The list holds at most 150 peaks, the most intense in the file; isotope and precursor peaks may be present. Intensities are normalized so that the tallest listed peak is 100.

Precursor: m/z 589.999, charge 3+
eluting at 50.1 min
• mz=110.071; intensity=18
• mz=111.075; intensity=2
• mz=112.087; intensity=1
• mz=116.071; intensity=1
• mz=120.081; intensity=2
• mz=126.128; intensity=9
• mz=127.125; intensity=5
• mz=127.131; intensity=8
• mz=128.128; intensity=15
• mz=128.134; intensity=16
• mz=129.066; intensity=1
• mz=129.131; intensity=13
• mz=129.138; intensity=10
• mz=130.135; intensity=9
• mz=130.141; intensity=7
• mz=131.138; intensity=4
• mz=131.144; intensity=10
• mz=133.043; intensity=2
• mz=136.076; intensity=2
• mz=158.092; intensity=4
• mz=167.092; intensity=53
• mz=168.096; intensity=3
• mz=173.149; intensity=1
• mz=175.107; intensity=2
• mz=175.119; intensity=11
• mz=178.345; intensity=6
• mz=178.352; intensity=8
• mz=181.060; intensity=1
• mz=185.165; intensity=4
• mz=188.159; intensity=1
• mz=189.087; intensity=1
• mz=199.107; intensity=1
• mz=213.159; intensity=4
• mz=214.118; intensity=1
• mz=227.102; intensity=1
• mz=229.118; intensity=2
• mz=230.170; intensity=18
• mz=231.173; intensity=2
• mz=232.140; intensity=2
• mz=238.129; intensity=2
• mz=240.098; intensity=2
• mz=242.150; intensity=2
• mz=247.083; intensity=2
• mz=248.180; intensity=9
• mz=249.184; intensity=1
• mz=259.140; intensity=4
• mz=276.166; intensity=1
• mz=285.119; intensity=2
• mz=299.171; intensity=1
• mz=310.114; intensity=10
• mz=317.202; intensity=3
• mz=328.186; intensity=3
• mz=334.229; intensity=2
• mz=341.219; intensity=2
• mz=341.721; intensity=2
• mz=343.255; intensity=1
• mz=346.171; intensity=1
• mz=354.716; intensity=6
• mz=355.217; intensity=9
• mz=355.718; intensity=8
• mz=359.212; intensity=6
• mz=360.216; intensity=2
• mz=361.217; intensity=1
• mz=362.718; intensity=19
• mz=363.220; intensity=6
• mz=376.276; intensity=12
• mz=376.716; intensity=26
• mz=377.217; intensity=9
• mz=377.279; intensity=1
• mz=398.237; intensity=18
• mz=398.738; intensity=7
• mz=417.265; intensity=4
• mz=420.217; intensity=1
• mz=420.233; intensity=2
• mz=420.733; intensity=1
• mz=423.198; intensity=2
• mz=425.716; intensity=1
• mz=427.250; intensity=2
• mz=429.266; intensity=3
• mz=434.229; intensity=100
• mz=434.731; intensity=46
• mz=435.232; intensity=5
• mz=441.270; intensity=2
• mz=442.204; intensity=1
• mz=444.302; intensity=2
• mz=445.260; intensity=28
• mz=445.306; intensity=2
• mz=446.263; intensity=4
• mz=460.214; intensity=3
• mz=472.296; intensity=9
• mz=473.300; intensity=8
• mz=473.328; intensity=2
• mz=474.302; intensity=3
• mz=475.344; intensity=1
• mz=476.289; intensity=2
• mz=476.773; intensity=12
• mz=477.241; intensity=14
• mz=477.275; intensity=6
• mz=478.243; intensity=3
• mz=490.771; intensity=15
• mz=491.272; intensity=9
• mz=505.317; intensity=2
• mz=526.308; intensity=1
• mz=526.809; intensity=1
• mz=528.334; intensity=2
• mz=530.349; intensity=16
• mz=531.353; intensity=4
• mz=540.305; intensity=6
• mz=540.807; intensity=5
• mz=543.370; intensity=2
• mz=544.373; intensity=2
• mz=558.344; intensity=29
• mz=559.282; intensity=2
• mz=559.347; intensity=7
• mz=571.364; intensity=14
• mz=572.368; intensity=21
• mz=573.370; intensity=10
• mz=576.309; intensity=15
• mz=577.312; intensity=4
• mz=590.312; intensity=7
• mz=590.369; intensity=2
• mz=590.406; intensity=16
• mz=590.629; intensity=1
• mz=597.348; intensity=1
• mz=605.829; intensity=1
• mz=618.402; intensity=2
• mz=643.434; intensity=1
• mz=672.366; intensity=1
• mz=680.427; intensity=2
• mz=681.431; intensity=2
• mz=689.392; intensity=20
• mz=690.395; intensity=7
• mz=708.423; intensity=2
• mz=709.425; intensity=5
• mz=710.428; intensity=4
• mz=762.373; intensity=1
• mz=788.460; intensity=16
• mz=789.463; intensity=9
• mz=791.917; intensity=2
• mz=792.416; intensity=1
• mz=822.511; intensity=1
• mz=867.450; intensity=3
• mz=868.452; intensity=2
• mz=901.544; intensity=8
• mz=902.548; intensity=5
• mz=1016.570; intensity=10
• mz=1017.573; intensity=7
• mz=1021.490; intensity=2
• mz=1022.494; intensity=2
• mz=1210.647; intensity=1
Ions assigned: 175.119: y1 +R | 276.166: y2 +T | 420.217: y4 +GS | 477.241: y5 +G | 576.309: y6 +V | 689.392: y7 +L | 788.460: y8 +V | 901.544: y9 +I | 1016.570: y10 +D | 1210.647: y11 +H[+57.0215] | 605.829: y11++ | 317.202: b1 +[+229.1629]-S | 445.260: b2 +Q | 558.344: b3 +I | 376.716: b4++ +H[+57.0215] | 867.450: b5 +D | 434.229: b5++ | 490.771: b6++ +I | 540.305: b7++ +V | 158.092: y1-NH3 | 259.140: y2-NH3 | 346.171: y3-NH3 | 460.214: y5-NH3 | 559.282: y6-NH3 | 672.366: y7-NH3 | 427.250: b2-H2O | 425.716: b5-NH3++ | 417.265: a2 | 530.349: a3 | 185.165: internal-IV-CO | 189.087: internal-ST | 213.159: internal-IV | 214.118: internal-VGG | 229.118: internal-DI | 242.150: internal-QI | 310.114: internal-H[+57.0215]D | 328.186: internal-DIV | 423.198: internal-IH[+57.0215]D | 441.270: internal-DIVL | 110.071: imm H | 112.087: imm R-NH3 | 230.170: cleaved tag | 126.128: reporter | 127.125: reporter | 127.131: reporter | 128.128: reporter | 128.134: reporter | 129.131: reporter | 129.138: reporter | 130.135: reporter | 130.141: reporter | 131.138: reporter | 131.144: reporter | 111.075: imm H iso1 | 231.173: cleaved tag iso1 | 377.217: b4++ iso1 | 434.731: b5++ iso1 | 435.232: b5++ iso2 | 446.263: b2 iso1 | 478.243: y5 iso1 | 491.272: b6++ iso1 | 531.353: a3 iso1 | 540.807: b7++ iso1 | 559.347: b3 iso1 | 577.312: y6 iso1 | 690.395: y7 iso1 | 789.463: y8 iso1 | 868.452: b5 iso1 | 902.548: y9 iso1 | 1017.573: y10 iso1
Possible identities:
- [+229.1629]-SQIH[+57.0215]DIVLVGGSTR | good, 90%
Modifications: a TMT 6/10/11-plex tag on the N-terminus and carbamidomethylation on H4; Formula: C73[13C]4H131N22[15N]O24; Share of listed intensity explained: 64%; Order not fixed by the main ion series: G11-S12

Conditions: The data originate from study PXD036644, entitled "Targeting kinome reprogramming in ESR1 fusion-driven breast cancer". Species listed for the study: Homo sapiens and Mus musculus. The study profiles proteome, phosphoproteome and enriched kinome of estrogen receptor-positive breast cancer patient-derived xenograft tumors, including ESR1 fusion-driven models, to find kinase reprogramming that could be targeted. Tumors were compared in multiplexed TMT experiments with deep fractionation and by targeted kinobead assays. The sample: material: patient-derived xenograft tumor; clinical group: ER-positive breast cancer; fraction: 04. Protein cleavage by trypsin. Run on LTQ Orbitrap, fragmented with HCD.